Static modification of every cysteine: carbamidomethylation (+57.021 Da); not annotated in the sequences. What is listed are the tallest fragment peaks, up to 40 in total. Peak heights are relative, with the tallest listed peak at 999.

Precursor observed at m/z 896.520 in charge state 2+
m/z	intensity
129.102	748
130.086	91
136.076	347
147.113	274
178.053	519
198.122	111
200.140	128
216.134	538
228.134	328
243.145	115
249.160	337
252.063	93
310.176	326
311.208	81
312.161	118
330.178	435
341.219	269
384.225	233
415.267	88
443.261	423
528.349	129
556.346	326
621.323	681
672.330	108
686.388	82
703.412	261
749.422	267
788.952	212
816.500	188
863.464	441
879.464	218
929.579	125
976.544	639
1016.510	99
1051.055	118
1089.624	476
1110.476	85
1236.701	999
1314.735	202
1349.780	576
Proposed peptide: SKNILFIINKPDVYK - 99%
Modified residues: none; Theoretical neutral mass: 1791.0295 Da; Explained intensity: 81%; Bond coverage: 11 of 14; Observed mass: 1791.025 Da; Order not fixed by the main ion series: S1-K2, P11-V13
Identified fragments:
m/z 129.102: y1-H2O
m/z 130.086: y1-NH3
m/z 136.076: imm Y
m/z 147.113: y1
m/z 198.122: b2-H2O
m/z 200.140: int. NI-CO
m/z 216.134: b2
m/z 228.134: int. NI
m/z 243.145: int. KN
m/z 310.176: y2
m/z 330.178: b3
m/z 341.219: int. NIL
m/z 415.267: a4
m/z 443.261: b4
m/z 528.349: a5
m/z 556.346: b5
m/z 621.323: y5
m/z 686.388: b6-NH3
m/z 703.412: b6
m/z 749.422: y6
m/z 788.952: y13++
m/z 816.500: b7
m/z 863.464: y7
m/z 929.579: b8
m/z 976.544: y8
m/z 1089.624: y9
m/z 1236.701: y10
m/z 1349.780: y11

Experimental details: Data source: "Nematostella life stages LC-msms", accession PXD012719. Taxon: Nematostella vectensis. Enzymatic digestion was performed using trypsin. Mass spectrometer: Q Exactive. Fragmentation method: HCD.